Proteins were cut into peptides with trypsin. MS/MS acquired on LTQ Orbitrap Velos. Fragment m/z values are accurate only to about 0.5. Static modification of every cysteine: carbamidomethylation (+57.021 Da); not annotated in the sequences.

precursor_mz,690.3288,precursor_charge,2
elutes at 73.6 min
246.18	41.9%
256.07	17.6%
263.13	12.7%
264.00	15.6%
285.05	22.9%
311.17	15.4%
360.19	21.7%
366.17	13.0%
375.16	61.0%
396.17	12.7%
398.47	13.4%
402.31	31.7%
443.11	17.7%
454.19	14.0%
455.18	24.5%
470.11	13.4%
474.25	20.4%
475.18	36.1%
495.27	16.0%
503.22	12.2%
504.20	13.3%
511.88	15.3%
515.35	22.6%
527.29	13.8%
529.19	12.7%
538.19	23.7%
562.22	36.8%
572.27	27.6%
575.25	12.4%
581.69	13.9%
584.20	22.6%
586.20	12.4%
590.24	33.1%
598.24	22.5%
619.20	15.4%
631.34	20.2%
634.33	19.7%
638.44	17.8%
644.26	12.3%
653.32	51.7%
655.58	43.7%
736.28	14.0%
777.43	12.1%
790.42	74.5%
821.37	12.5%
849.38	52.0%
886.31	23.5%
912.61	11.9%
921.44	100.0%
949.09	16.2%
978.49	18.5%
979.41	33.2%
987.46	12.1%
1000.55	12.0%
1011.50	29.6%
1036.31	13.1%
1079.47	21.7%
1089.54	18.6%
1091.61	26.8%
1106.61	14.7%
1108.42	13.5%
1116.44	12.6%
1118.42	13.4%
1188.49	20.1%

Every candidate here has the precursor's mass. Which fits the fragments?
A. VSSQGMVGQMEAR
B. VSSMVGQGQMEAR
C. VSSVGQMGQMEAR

Answer: A

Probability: 99%
Assignments: {"y2 or a3": 246.18, "b3-H2O": 256.07, "y3": 375.16, "b4": 402.31, "b6-H2O": 572.27, "b6": 590.24, "y5": 634.33, "y7": 790.42, "y8": 921.44, "y9": 978.49, "b10-H2O": 987.46, "y10-NH3": 1089.54, "y10": 1106.61, "b11-H2O": 1116.44, "b12-NH3": 1188.49}